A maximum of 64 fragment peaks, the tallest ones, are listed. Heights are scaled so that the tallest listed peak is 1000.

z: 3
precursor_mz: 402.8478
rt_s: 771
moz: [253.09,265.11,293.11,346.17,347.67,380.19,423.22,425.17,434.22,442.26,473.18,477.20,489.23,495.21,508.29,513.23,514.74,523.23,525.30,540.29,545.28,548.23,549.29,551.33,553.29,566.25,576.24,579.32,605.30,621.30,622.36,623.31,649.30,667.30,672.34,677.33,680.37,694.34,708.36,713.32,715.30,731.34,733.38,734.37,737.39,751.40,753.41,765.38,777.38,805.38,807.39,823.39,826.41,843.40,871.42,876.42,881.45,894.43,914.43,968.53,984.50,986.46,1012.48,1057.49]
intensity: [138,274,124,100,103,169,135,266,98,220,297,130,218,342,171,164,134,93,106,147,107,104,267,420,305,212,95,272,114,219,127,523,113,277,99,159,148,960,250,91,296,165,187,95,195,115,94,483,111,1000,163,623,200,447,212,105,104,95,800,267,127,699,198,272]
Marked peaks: y4 473.18; y6 +EL 715.30; y7 +K 843.40; y8 +A 914.43; b2 +YE 293.11; b5 +AKE 621.30; b6 +L 734.37; b7 +H 871.42; b8 +D 986.46; b9 +A 1057.49; y9-H2O++ 513.23; a2 265.11; int. ELH 380.19; int. AKEL 442.26; int. ELHD 495.21; int. KELH 508.29
Possible sequences:
* YEAKELHDAM (99%)
Molecular formula: C52H79N13O18S
Theoretical neutral mass: 1205.5387 Da
Error: -14.2 ppm
Share of listed intensity explained: 31%
Backbone bonds with an ion: 8 of 9
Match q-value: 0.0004
Stretches of unproven order: Y1-E2

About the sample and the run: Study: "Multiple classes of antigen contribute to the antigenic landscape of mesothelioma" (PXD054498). Sample from Homo sapiens. Recorded for this sample: material: pleural effusion cells; clinical group: epithelioid malignant pleural mesothelioma; extract: HLA class I peptides (W6/32 immunoprecipitation). Protease digestion: not performed. Mass spectrometer used: Bruker Daltonics timsTOF series.